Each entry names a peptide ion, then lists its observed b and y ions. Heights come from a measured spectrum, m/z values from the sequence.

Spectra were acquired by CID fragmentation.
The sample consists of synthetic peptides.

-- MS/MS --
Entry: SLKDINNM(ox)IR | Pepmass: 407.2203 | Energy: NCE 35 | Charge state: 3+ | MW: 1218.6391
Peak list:
510.269 / 1.00 <y8++>
288.203 / 0.23 <y2+>
201.123 / 0.18 <b2+>
549.281 / 0.16 <y4+>
466.729 / 0.15 <b8++>
336.190 / 0.14 <b6++>
435.238 / 0.10 <y3+>
175.119 / 0.10 <y1+>
275.144 / 0.08 <y4++>
393.211 / 0.06 <b7++>
557.329 / 0.05 <b5+>
671.372 / 0.05 <b6+>
332.166 / 0.05 <y5++>
523.271 / 0.04 <b9++>
566.811 / 0.03 <y9++>
444.245 / 0.03 <b4+>
388.708 / 0.03 <y6++>
218.123 / 0.02 <y3++>
329.218 / 0.01 <b3+>
785.415 / 0.01 <b7+>
663.324 / 0.01 <y5+>
932.451 / 0.01 <b8+>
446.221 / 0.01 <y7++>
222.626 / 0.01 <b4++>
891.435 / 0.01 <y7+>
776.408 / 0.01 <y6+>
144.605 / 0.01 <y2++>

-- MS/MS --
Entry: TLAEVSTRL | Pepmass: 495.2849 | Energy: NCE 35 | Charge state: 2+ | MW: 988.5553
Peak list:
429.738 / 1.00 <b8++>
775.431 / 0.77 <y7+>
476.283 / 0.41 <y4+>
575.351 / 0.30 <y5+>
215.139 / 0.28 <b2+>
415.219 / 0.25 <b4+>
704.394 / 0.22 <y6+>
858.468 / 0.13 <b8+>
514.287 / 0.13 <b5+>
389.251 / 0.10 <y3+>
286.176 / 0.10 <b3+>
601.319 / 0.04 <b6+>
388.219 / 0.04 <y7++>
288.179 / 0.03 <y5++>
288.203 / 0.03 <y2+>
444.761 / 0.02 <y8++>
702.367 / 0.01 <b7+>
888.515 / 0.01 <y8+>

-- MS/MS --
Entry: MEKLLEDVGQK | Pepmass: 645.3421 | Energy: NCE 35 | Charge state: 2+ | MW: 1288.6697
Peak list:
788.415 / 1.00 <y7+>
515.301 / 0.79 <y9++>
901.499 / 0.78 <y8+>
431.261 / 0.57 <y4+>
502.269 / 0.44 <b4+>
675.331 / 0.43 <y6+>
859.423 / 0.38 <b7+>
546.288 / 0.27 <y5+>
615.353 / 0.23 <b5+>
1029.594 / 0.17 <y9+>
744.396 / 0.15 <b6+>
579.822 / 0.11 <y10++>
332.193 / 0.11 <y3+>
389.185 / 0.11 <b3+>
958.491 / 0.09 <b8+>
1143.571 / 0.08 <b10+>
261.090 / 0.06 <b2+>
1158.636 / 0.03 <y10+>
1015.513 / 0.03 <b9+>
275.171 / 0.02 <y2+>
572.289 / 0.01 <b10++>
430.215 / 0.01 <b7++>
338.169 / 0.01 <y6++>
508.260 / 0.01 <b9++>
479.749 / 0.01 <b8++>
451.253 / 0.01 <y8++>
308.180 / 0.01 <b5++>

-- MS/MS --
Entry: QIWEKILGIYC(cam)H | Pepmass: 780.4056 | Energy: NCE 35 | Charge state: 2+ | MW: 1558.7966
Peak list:
479.171 / 1.00 <y3+>
649.276 / 0.97 <y5+>
762.360 / 0.65 <y6+>
1081.641 / 0.36 <b9+>
911.535 / 0.36 <b7+>
875.444 / 0.27 <y7+>
316.107 / 0.24 <y2+>
1003.539 / 0.19 <y8+>
592.255 / 0.16 <y4+>
557.272 / 0.15 <b4+>
716.376 / 0.14 <y11++>
541.324 / 0.11 <b9++>
798.451 / 0.09 <b6+>
1318.661 / 0.09 <y10+>
659.834 / 0.09 <y10++>
685.367 / 0.09 <b5+>
1132.582 / 0.08 <y9+>
968.556 / 0.06 <b8+>
428.229 / 0.06 <b3+>
502.273 / 0.05 <y8++>
1244.704 / 0.05 <b10+>
242.150 / 0.03 <b2+>
1404.734 / 0.03 <b11+>
456.271 / 0.01 <b7++>
438.226 / 0.01 <y7++>

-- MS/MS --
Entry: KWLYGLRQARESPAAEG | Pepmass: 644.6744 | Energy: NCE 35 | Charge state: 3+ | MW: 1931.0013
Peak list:
902.460 / 1.00 <y16++>
809.421 / 0.38 <y15++>
864.471 / 0.34 <b15++>
752.879 / 0.10 <y14++>
828.952 / 0.09 <b14++>
671.347 / 0.04 <y13++>
928.992 / 0.02 <b16++>
701.391 / 0.02 <b11++>
531.241 / 0.02 <y6+>
744.907 / 0.01 <b12++>
444.209 / 0.01 <y5+>
444.215 / 0.01 <y9++>
428.266 / 0.01 <b3+>
591.329 / 0.01 <b4+>
586.294 / 0.01 <y11++>
816.385 / 0.01 <y8+>
1015.480 / 0.01 <y10+>
523.301 / 0.01 <b8++>
276.119 / 0.01 <y3+>
315.182 / 0.01 <b2+>
459.271 / 0.01 <b7++>
887.422 / 0.01 <y9+>
917.536 / 0.01 <b7+>
793.434 / 0.01 <b13++>
761.434 / 0.01 <b6+>
205.082 / 0.01 <y2+>
660.284 / 0.01 <y7+>
508.244 / 0.01 <y10++>
347.156 / 0.01 <y4+>
296.168 / 0.01 <b4++>
1045.594 / 0.01 <b8+>
648.350 / 0.01 <b5+>
381.221 / 0.01 <b6++>
1116.631 / 0.01 <b9+>
1488.807 / 0.01 <b12+>

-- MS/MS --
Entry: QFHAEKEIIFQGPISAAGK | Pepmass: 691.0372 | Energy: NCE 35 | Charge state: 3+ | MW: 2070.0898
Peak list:
700.399 / 1.00 <y8+>
613.273 / 0.61 <b5+>
975.526 / 0.54 <y10+>
898.489 / 0.51 <y17++>
898.970 / 0.51 <b16++>
643.377 / 0.51 <y7+>
828.457 / 0.46 <y9+>
829.959 / 0.34 <y16++>
488.267 / 0.26 <y10++>
548.793 / 0.14 <b9++>
622.327 / 0.14 <b10++>
484.230 / 0.11 <b4+>
714.867 / 0.11 <b12++>
433.241 / 0.10 <y5+>
1088.610 / 0.10 <y11+>
413.193 / 0.08 <b3+>
794.441 / 0.06 <y15++>
1096.579 / 0.06 <b9+>
492.251 / 0.06 <b8++>
276.134 / 0.06 <b2+>
934.489 / 0.06 <b17++>
983.495 / 0.05 <b8+>
414.732 / 0.05 <y9++>
729.919 / 0.05 <y14++>
819.936 / 0.05 <b14++>
322.192 / 0.04 <y7++>
665.872 / 0.04 <y13++>
962.999 / 0.04 <b18++>
275.171 / 0.04 <y3+>
346.208 / 0.03 <y4+>
546.325 / 0.03 <y6+>
863.452 / 0.03 <b15++>
741.368 / 0.02 <b6+>
763.394 / 0.02 <b13++>
204.134 / 0.02 <y2+>
1201.694 / 0.02 <y12+>
870.410 / 0.02 <b7+>
371.188 / 0.01 <b6++>
1243.647 / 0.01 <b10+>
307.140 / 0.01 <b5++>
686.356 / 0.01 <b11++>
1330.737 / 0.01 <y13+>
273.666 / 0.01 <y6++>
1371.706 / 0.01 <b11+>
217.124 / 0.01 <y5++>

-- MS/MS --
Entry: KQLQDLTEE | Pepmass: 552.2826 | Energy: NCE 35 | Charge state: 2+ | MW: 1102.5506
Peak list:
956.505 / 1.00 <b8+>
827.462 / 0.97 <b7+>
726.414 / 0.74 <b6+>
378.151 / 0.38 <y3+>
498.303 / 0.30 <b4+>
606.262 / 0.27 <y5+>
478.756 / 0.20 <b8++>
277.103 / 0.20 <y2+>
734.320 / 0.18 <y6+>
370.245 / 0.17 <b3+>
613.330 / 0.14 <b5+>
847.404 / 0.14 <y7+>
491.235 / 0.10 <y4+>
414.235 / 0.08 <b7++>
257.161 / 0.03 <b2+>
975.463 / 0.02 <y8+>
363.711 / 0.01 <b6++>
307.169 / 0.01 <b5++>
148.060 / 0.01 <y1+>